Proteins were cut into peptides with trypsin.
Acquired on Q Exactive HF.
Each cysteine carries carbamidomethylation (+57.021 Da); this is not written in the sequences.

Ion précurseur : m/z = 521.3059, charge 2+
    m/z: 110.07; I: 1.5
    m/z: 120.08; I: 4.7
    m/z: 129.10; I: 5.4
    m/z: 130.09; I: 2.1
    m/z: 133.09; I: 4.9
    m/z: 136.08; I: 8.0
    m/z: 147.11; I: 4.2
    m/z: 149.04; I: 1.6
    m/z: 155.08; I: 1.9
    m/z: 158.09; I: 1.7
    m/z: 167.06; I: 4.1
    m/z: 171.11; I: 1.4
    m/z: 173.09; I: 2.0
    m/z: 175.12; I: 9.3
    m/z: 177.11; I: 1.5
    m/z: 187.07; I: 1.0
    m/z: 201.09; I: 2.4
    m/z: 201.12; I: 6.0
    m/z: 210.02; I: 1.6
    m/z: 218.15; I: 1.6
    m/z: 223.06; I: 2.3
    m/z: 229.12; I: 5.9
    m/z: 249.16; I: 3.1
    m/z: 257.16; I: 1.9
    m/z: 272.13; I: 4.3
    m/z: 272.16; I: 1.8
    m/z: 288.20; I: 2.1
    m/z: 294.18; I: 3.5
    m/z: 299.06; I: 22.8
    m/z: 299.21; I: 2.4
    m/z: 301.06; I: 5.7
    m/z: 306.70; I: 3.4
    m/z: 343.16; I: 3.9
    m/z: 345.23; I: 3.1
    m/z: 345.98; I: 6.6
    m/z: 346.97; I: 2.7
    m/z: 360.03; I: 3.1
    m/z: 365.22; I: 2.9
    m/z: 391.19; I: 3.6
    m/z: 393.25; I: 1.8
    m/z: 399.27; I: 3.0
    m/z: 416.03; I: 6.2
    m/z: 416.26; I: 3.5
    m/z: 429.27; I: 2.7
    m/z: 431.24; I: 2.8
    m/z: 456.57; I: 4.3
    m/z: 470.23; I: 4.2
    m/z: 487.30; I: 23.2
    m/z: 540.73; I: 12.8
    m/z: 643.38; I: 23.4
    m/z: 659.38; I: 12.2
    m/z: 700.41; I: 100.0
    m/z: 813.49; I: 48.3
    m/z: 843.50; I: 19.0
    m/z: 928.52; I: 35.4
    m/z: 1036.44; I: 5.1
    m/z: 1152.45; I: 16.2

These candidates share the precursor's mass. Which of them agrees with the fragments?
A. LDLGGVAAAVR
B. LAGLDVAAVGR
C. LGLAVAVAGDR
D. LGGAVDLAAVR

A

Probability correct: 99%
Labelled peaks:
y_1 175.12
y_3 345.23
y_4 416.26
y_5 487.30
y_7 643.38
y_8 700.41
y_9 813.49
y_10 928.52
b_2 229.12
y_1-NH3 158.09
y_2-NH3 257.16
a_2 201.12
int LG 171.11
int DLGG 343.16